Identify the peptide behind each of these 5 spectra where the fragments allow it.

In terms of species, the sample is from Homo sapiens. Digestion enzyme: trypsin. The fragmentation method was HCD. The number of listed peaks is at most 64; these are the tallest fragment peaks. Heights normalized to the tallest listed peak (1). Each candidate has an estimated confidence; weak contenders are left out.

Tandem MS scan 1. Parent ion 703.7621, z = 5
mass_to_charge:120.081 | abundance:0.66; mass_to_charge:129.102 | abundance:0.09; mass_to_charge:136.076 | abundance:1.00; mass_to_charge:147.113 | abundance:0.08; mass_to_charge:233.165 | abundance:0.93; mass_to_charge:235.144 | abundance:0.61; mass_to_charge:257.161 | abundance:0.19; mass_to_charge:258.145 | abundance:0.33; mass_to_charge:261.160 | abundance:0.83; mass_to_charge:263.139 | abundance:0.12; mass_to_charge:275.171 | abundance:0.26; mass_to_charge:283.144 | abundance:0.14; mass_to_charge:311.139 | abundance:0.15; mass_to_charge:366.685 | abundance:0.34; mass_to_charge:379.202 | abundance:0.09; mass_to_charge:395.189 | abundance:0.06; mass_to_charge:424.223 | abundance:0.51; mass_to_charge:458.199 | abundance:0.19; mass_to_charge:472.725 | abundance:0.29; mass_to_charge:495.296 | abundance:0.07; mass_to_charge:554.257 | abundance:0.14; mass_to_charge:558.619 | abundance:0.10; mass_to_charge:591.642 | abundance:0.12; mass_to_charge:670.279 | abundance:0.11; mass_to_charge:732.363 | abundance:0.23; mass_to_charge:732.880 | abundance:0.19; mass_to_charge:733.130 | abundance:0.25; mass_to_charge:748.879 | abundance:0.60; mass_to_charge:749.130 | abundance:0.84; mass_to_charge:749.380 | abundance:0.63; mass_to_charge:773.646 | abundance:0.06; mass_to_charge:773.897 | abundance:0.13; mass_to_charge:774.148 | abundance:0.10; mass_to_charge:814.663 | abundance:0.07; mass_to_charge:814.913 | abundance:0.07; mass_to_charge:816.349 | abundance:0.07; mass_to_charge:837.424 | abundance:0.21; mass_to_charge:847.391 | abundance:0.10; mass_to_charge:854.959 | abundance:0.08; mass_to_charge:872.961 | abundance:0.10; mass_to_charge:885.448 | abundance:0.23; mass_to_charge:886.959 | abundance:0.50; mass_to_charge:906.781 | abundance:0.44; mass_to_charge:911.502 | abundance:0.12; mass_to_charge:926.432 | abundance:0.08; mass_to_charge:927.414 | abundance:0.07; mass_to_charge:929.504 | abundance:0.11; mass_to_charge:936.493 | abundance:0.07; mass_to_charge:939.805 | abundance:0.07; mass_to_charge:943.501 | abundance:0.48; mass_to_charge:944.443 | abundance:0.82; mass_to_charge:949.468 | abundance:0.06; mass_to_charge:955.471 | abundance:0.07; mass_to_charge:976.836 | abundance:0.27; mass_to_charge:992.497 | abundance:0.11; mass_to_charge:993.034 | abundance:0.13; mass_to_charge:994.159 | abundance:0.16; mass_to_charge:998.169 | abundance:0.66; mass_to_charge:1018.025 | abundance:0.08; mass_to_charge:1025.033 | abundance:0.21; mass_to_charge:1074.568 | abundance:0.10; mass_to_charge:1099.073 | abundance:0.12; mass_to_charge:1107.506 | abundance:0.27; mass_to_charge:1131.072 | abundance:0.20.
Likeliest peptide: LFYVPQRPYM(ox)TLGTLRDQVIYPDGREDQK
Confidence: high
Other candidates: -
Explained peaks: imm(F) = 120.081, y1-H2O = 129.102, imm(Y) = 136.076, y1 = 147.113, a2 = 233.165, int YV-CO = 235.144, y2-H2O = 257.161, y2-NH3 = 258.145, b2 = 261.160, int YV = 263.139, y2 = 275.171, int FY-CO = 283.144, int FY = 311.139, y6^2+ = 366.685, b3 = 424.223, int DGRE = 458.199, y8^2+ = 472.725, y9^2+ = 554.257, int PDGRED = 670.279, y6 = 732.363, y7 = 847.391, y8-H2O = 926.432, y8-NH3 = 927.414, y8 = 944.443, y25^3+ = 998.169, y9 = 1107.506

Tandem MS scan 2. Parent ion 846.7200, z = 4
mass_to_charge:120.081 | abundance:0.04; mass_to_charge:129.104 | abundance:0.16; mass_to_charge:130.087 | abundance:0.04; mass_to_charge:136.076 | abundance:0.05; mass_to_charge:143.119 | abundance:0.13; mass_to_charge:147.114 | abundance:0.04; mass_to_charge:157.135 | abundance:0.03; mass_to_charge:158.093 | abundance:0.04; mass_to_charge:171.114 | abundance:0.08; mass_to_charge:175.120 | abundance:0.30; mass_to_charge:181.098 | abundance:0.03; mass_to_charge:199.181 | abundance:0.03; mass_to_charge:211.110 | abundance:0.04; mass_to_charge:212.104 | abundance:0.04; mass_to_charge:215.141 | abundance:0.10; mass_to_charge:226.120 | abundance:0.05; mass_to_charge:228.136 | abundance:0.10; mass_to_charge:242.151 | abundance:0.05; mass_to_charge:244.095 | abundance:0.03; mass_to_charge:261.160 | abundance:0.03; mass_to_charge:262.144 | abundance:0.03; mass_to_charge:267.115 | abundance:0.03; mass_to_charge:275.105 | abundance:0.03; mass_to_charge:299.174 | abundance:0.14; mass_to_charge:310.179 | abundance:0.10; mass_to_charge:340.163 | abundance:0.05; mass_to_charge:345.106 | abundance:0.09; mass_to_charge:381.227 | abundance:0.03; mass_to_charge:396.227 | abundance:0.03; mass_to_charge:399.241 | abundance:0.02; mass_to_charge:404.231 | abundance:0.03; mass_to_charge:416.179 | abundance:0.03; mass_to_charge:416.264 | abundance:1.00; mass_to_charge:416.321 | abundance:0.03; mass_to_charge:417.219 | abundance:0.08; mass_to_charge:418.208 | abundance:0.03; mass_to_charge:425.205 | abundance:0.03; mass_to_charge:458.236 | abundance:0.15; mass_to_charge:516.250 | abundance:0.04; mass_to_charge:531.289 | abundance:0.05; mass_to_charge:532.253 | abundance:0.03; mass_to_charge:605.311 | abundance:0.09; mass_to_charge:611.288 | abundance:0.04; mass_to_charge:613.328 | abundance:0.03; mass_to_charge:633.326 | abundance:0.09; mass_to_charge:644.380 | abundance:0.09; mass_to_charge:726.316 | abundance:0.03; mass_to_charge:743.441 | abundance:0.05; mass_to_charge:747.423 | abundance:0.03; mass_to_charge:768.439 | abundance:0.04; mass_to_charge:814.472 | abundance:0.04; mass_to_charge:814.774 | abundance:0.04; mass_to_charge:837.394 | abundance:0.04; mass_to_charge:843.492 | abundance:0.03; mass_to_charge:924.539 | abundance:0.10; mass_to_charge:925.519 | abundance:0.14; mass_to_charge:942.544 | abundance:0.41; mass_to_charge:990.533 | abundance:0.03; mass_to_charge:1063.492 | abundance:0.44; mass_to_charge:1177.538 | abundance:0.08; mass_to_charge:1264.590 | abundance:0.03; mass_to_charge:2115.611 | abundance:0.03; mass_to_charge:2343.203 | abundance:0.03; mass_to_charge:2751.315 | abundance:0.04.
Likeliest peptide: DGGDVKALYRRSQALEKLGRLDQAVLDLQR
Confidence: high
Other candidates: -
Explained peaks: imm(Y) = 136.076, int LG-CO = 143.119, y1-NH3 = 158.093, int LG = 171.114, y1 = 175.120, int LQ = 242.151, int DQ = 244.095, int QAV = 299.174, b4 = 345.106, y3-NH3 = 399.241, y3 = 416.264, y4 = 531.289, y5 = 644.380, y6 = 743.441, y7 = 814.472, b22^3+ = 814.774, y8-H2O = 924.539, y8-NH3 = 925.519, y8 = 942.544

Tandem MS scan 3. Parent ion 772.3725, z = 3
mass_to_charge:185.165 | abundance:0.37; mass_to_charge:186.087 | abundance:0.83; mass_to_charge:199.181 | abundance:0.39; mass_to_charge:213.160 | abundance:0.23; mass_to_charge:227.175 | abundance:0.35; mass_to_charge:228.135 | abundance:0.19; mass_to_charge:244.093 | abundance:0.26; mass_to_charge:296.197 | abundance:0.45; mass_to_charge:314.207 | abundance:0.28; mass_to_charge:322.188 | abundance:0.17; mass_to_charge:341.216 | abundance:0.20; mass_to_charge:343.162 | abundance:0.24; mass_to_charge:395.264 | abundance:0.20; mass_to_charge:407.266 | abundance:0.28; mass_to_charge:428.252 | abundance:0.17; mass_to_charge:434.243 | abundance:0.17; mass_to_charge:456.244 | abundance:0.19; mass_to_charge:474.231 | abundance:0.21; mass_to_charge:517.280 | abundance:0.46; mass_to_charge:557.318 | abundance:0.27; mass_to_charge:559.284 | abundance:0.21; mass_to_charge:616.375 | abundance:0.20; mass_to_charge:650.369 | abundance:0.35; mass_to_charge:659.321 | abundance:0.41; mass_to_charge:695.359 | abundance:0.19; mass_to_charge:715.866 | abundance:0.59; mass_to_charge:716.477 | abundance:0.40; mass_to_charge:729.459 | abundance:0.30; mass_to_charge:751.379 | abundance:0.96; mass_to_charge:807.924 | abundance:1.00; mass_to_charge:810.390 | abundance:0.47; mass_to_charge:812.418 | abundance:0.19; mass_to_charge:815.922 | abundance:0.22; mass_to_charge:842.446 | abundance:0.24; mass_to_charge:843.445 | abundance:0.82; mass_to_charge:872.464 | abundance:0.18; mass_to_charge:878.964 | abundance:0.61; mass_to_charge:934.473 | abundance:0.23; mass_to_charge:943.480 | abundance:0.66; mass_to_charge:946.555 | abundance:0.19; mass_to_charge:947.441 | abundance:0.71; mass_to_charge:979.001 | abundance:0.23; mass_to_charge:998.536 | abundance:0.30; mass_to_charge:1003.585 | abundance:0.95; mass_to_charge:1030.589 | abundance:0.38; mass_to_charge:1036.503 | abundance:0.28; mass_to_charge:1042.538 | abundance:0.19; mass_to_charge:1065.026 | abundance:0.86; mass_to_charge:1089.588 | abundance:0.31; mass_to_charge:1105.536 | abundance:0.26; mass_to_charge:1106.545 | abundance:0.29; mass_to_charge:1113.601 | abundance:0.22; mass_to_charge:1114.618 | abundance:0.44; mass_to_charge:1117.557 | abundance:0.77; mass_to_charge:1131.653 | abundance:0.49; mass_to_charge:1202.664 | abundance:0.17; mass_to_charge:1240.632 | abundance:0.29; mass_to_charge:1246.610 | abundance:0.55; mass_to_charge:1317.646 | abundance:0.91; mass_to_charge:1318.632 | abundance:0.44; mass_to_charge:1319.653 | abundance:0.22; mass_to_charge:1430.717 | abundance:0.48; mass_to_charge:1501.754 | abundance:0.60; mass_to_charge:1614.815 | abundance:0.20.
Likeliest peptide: N(deam)AGGEEAALALAEGLHC(cam)GSALFR
Confidence: moderate
Other candidates: NAGGEEAALALAEGLHC(cam)GSALFR via the M+1 peak - very low
Explained peaks, assuming the first: int AGG = 186.087, b3 = 244.093, y2 = 322.188, y8^2+ = 474.231, y10^2+ = 559.284, y6 = 650.369, y12^2+ = 659.321, y13^2+ = 715.866, y14^2+ = 751.379, y15^2+ = 807.924, y7 = 810.390, y16^2+ = 843.445, y17^2+ = 878.964, y18-H2O^2+ = 934.473, y18^2+ = 943.480, y8 = 947.441, y20^2+ = 1036.503, y9-H2O = 1042.538, y21^2+ = 1065.026, y10 = 1117.557, y11 = 1246.610, y12 = 1317.646, y13 = 1430.717, y14 = 1501.754, y15 = 1614.815

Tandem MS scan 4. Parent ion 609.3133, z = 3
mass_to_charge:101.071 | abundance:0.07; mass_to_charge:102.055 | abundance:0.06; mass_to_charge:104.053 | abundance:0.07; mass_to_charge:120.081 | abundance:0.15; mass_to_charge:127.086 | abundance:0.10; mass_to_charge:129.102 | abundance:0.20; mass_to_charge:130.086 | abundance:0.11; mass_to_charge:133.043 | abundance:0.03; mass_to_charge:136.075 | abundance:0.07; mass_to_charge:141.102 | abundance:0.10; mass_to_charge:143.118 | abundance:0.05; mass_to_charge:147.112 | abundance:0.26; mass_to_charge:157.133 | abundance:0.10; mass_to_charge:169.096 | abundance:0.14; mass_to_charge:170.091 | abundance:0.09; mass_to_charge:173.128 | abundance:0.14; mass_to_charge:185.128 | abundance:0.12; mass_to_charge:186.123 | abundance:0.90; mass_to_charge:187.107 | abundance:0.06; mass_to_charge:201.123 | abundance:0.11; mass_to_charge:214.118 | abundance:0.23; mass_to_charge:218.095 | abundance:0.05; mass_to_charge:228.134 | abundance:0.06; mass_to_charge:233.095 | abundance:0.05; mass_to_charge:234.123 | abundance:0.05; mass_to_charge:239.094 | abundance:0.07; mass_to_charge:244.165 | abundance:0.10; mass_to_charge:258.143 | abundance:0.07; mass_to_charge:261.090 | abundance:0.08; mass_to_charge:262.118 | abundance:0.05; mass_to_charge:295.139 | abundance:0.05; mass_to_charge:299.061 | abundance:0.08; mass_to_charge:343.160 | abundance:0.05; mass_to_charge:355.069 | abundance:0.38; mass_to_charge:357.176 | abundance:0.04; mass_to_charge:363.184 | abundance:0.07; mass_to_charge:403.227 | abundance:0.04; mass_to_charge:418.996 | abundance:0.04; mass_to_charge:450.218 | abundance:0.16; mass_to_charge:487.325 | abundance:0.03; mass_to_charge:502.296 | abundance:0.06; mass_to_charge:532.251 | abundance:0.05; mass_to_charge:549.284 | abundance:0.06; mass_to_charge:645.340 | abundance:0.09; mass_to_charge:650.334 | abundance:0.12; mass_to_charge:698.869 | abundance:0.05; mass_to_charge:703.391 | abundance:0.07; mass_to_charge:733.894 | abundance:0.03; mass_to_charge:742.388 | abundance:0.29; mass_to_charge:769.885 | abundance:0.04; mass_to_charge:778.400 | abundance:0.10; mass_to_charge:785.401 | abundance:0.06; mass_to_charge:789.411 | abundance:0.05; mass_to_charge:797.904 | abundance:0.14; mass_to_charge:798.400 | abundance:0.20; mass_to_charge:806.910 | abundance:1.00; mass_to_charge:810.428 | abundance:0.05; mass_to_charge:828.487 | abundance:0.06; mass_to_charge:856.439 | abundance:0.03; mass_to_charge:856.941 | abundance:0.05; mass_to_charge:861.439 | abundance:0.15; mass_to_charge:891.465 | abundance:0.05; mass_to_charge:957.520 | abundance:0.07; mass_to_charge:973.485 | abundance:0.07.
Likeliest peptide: NVESTRTFLQTVSSEK
Confidence: very high
Other candidates: -
Explained peaks: imm(Q) = 101.071, imm(E) = 102.055, imm(F) = 120.081, y1-H2O = 129.102, y1-NH3 = 130.086, y1 = 147.112, int VS-H2O = 169.096, int TV-CO = 173.128, a2 = 186.123, int VS = 187.107, int TV = 201.123, b2 = 214.118, y2-H2O = 258.143, b3 = 343.160, y3 = 363.184, y4 = 450.218, y5-NH3 = 532.251, y5 = 549.284, y6 = 650.334, y12^2+ = 698.869, y13^2+ = 742.388, y7 = 778.400, y14-H2O^2+ = 797.904, y14-NH3^2+ = 798.400, y14^2+ = 806.910, y15^2+ = 856.439, y15^2+ isotope = 856.941, y8 = 891.465

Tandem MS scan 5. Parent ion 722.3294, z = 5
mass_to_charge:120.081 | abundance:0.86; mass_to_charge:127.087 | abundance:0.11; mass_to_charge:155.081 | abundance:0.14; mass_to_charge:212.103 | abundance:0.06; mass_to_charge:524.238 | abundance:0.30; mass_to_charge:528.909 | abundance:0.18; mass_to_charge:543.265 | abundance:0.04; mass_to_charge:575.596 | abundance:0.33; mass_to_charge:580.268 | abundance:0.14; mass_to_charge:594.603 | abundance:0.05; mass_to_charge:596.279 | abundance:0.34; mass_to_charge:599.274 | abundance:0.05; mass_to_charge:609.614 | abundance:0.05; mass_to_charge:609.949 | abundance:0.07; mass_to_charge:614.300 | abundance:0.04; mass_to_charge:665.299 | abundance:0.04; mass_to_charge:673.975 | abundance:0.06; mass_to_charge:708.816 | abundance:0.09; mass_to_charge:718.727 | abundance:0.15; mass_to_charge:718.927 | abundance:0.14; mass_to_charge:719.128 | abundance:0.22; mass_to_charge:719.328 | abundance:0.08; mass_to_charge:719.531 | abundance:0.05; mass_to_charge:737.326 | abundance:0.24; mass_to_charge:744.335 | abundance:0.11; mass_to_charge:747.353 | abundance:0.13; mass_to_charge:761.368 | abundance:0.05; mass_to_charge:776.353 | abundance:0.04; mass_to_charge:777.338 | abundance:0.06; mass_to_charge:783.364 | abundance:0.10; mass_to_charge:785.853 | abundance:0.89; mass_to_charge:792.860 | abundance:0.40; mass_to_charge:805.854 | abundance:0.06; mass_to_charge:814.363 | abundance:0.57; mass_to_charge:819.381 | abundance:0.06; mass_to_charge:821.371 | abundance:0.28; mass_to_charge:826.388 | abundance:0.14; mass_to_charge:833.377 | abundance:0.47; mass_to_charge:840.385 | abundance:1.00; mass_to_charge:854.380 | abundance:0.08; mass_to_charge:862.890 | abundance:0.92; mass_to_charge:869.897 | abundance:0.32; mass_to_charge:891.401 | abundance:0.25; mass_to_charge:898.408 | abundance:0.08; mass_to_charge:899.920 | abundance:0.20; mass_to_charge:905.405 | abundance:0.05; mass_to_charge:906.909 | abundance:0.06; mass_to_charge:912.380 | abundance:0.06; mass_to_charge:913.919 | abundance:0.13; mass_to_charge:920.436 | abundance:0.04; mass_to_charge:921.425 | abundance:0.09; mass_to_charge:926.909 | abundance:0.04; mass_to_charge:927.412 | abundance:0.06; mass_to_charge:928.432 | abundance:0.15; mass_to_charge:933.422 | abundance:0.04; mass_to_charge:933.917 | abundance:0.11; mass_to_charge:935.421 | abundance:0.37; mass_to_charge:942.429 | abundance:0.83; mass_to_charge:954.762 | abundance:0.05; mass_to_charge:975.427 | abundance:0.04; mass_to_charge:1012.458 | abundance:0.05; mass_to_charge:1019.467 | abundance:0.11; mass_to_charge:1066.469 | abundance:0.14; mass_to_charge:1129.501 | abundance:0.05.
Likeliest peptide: (ac)-SGRGGNFGFGDSRGGGGNFGPGPGSNFRGGSDGYGSGR
Confidence: low
Other candidates: -
Explained peaks: imm(F) = 120.081, int GP-CO = 127.087, int GP = 155.081, int GPG = 212.103, y16^3+ = 524.238, y18^3+ = 575.596, y19^3+ = 594.603, y6 = 596.279, y12-H2O^2+ = 599.274, y13^2+ = 665.299, y14^2+ = 708.816, parent-H2O^5+ = 718.727, parent-H2O^5+ isotope = 718.927, parent-H2O^5+ 2nd isotope = 719.128, parent-H2O^5+ 3rd isotope = 719.328, y15^2+ = 737.326, y16-NH3^2+ = 777.338, y16^2+ = 785.853, y17-NH3^2+ = 805.854, y17^2+ = 814.363, y18-NH3^2+ = 854.380, y18^2+ = 862.890, y19^2+ = 891.401, y10 = 912.380